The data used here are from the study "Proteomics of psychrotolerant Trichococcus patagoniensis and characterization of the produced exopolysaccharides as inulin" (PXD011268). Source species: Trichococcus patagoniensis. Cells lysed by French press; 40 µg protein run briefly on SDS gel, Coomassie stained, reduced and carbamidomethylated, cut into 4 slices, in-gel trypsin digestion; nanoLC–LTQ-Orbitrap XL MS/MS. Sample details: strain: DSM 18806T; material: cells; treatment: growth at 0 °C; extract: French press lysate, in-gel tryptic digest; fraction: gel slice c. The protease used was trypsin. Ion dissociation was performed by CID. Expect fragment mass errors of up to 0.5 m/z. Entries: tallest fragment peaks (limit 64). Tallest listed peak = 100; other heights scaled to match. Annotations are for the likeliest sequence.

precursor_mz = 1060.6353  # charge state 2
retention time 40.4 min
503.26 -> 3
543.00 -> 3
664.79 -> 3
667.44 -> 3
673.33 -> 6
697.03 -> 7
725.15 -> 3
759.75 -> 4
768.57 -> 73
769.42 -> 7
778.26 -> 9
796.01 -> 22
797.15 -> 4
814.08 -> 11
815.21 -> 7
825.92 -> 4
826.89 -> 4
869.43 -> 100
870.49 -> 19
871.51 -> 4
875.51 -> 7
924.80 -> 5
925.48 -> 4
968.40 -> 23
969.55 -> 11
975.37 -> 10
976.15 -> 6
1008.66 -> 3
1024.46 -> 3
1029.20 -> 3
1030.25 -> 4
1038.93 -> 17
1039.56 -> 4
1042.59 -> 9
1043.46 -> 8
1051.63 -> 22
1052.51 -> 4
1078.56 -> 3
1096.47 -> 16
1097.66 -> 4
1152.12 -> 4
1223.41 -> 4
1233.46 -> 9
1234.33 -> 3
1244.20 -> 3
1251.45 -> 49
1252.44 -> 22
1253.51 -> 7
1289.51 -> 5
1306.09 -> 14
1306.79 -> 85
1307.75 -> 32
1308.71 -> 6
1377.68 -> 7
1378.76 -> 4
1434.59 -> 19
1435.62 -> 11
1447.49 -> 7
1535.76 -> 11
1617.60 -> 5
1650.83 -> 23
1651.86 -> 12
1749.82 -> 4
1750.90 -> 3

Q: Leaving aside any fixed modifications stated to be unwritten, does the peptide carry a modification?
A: Nope.

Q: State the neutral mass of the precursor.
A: 2119.256 Da, i.e. (m/z − 1.00728) × 2.

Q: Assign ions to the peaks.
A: y5 (503.26) | y7 +GL (673.33) | y9 +PV (869.43) | y10 +V (968.40) | y11 +K (1096.47) | y13 +PI (1306.79) | y14 +A (1377.68) | y15 +G (1434.59) | y16 +T (1535.76) | y16++ (768.57) | y17 +D (1650.83) | y17++ (825.92) | y18 +V (1749.82) | y18++ (875.51) | y19++ +V (924.80) | y20++ +T (975.37) | b9 (814.08) | b11 +PI (1024.46) | b13 +KV (1251.45) | b15 +PV (1447.49) | b17 +GL (1617.60) | y11-H2O (1078.56) | b8-H2O (725.15) | b9-H2O (796.01) | b13-H2O (1233.46) | parent-H2O++ (1051.63) | b9-H2O isotope (797.15) | b9 isotope (815.21) | y9 isotope (870.49) | y10 isotope (969.55) | y11 isotope (1097.66) | b13-H2O isotope (1234.33) | b13 isotope (1252.44) | y13 isotope (1307.75) | y14 isotope (1378.76) | y15 isotope (1435.62) | y17 isotope (1651.86) | y18 isotope (1750.90)

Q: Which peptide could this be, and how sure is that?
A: GLTVVDTGAPIKVPVGLGTLGR
Certainty: 99%